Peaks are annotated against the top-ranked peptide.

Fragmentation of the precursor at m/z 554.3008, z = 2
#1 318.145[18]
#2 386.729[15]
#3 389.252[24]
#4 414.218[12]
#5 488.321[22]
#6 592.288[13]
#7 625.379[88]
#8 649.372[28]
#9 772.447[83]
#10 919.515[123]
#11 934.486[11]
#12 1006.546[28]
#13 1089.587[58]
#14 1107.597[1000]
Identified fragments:
1107.597 → prec
919.515 → y6
625.379 → y4
772.447 → y5
1006.546 → y7
389.252 → y2
488.321 → y3
318.145 → b3-18
386.729 → y5^2
Top candidate: TSFFHVK[hydroxyisobutyryl]R (fairly high, 90%)
Calculated monoisotopic mass: 1106.5873 Da
Error: -0.2 ppm
Share of listed intensity explained: 92%
Cleavages seen: 6 of 7
Protein match: AP-2 complex subunit mu (Ap2m1, P84091)
Neutral mass: 1106.587 Da

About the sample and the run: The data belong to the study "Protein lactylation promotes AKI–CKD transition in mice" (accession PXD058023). The sample was prepared from Mus musculus. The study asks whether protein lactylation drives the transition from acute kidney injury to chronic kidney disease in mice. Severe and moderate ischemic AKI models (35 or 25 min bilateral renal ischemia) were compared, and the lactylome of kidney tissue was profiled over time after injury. Sample conditions: material: kidney. The peptides result from digestion with trypsin. Instrument = timsTOF Pro. Note that fragments of known charge are reported as if singly charged.